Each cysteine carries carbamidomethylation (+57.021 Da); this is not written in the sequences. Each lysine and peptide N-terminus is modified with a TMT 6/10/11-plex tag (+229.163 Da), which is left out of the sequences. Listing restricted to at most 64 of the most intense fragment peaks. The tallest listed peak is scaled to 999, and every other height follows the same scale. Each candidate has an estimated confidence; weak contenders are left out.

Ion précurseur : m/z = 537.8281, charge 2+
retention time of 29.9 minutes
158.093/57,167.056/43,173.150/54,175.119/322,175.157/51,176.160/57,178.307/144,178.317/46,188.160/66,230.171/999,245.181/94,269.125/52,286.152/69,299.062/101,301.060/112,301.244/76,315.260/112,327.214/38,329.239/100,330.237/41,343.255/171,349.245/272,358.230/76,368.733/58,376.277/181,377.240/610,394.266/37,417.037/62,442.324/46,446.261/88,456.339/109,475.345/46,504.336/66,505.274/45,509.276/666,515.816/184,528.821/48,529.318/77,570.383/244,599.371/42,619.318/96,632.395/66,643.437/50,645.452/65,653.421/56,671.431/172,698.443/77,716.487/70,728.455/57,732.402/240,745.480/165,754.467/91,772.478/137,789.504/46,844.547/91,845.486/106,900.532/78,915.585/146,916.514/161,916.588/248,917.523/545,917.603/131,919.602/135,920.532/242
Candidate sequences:
#1 LLNTTQR [0.99]
Molecular formula: C43[13C]4H84N13[15N]O14 | Monoisotopic mass: 1073.6396 Da | Bonds covered: 6 of 6 | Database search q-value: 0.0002 | Order taken from the database: none
Explained peaks:
- 158.093: y1-NH3
- 175.119: y1
- 230.171: tag ion
- 286.152: y2-NH3
- 315.260: a1
- 343.255: b1
- 456.339: b2
- 505.274: y4
- 528.821: precursor-H2O++
- 529.318: precursor-NH3++
- 570.383: b3
- 619.318: y5
- 643.437: a4
- 653.421: b4-H2O
- 671.431: b4
- 732.402: y6
- 754.467: b5-H2O
- 772.478: b5
- 900.532: b6

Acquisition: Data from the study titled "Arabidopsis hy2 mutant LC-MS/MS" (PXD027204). The sample comes from Arabidopsis thaliana. The study asks how the phytochromobilin synthase gene HY2 takes part in the salt stress response of Arabidopsis. Seedlings of wild type (Col-4) and the hy2 mutant were treated with 200 mM NaCl or water (mock) for 5 h. Proteins were compared by TMT6-labelled quantitative proteomics with peptide pre-fractionation. Sample conditions: strain: Col-4; material: seedlings; genotype: wild type; medium: half-strength Murashige and Skoog, 1% sucrose, agar; fraction: 5. Proteolysis: trypsin. Instrument: Orbitrap Fusion Lumos, HCD.